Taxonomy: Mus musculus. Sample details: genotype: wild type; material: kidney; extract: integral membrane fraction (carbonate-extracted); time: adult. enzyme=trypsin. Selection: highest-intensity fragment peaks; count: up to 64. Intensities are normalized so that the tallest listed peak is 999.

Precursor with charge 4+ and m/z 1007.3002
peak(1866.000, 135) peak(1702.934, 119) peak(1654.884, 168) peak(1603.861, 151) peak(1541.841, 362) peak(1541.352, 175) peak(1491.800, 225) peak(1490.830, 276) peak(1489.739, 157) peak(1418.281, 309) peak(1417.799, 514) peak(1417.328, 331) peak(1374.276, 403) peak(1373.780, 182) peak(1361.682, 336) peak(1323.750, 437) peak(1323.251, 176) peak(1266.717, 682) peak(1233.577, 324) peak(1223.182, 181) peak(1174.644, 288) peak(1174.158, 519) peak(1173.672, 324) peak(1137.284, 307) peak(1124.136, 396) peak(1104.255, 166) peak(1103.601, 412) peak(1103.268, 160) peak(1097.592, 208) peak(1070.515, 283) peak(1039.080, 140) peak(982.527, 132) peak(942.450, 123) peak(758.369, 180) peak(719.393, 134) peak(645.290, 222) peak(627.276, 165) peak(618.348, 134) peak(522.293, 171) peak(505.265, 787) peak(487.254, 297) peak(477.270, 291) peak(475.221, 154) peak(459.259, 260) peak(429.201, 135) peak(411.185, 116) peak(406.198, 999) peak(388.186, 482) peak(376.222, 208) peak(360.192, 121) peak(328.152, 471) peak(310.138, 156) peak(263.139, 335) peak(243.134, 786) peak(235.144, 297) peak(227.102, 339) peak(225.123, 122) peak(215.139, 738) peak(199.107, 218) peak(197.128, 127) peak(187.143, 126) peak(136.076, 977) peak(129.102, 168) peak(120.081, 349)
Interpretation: EIYVITPETFSTISVVGLIVYVIKKYGASFGEFIDK, 99%
PTMs: none
Elemental formula: C193H297N39O54
Calculated mass: 4025.1693 Da
Precursor error: +0.6 ppm
Matched intensity: 76%
Backbone bonds with an ion: 20 of 35
Order taken from the database: E1-I2, P7-E8, F10-S11, G17-L18, V20-K24, G27-A28, S29-E32, F33-K36
Fragment ions: imm. F at 120.08, y1-H2O+ at 129.10, imm. Y at 136.08, int. TP at 199.11, a2+ at 215.14, b2-H2O+ at 225.12, int. PE at 227.10, int. YV-CO at 235.14, b2+ at 243.13, int. YV at 263.14, int. TPE-H2O at 310.14, int. TPE at 328.15, int. IYV at 376.22, b3-H2O+ at 388.19, b3+ at 406.20, int. TPET at 429.20, int. PETF at 475.22, a4+ at 477.27, b4-H2O+ at 487.25, b4+ at 505.27, y4+ at 522.29, b5+ at 618.35, b6+ at 719.39, y8+ at 942.45, y17++ at 982.53, y18++ at 1039.08, y10+ at 1070.52, y30+++ at 1103.27, y30+++ isotope at 1103.60, y20++ at 1124.14, y21++ at 1173.67, y32+++ at 1174.64, y22++ at 1223.18, y11+ at 1233.58, y23++ at 1266.72, y24++ at 1323.25, y24++ isotope at 1323.75, y12+ at 1361.68, y25++ at 1373.78, y25++ isotope at 1374.28, y27++ at 1490.83, y28++ at 1541.35, y28++ isotope at 1541.84